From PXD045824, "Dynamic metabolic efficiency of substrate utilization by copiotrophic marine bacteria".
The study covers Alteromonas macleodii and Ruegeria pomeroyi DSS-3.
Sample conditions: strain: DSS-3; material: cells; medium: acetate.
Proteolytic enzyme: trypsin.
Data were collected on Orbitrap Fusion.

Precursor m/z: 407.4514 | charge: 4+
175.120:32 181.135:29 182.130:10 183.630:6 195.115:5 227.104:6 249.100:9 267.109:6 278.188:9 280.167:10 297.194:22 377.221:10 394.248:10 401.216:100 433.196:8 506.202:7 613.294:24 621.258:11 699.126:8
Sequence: KAPPPEQHEPDPER
Confidence: fairly high, 90%
Alternative assignments: -
Error: -2.0 ppm; Cleavages seen: 5 of 13; Organism: Ruegeria pomeroyi; Order not shown by the fragments: K1-P3, P5-E9, P10-D11, P12-E13
Fragment matches: 175.120 y1 | 182.130 b2-H2O | 195.115 int(PP) | 227.104 int(PE) | 249.100 int(HE-H2O) | 267.109 int(HE) | 280.167 b3-NH3 | 297.194 b3 | 377.221 b4-NH3 | 394.248 b4 | 401.216 y3 | 613.294 y5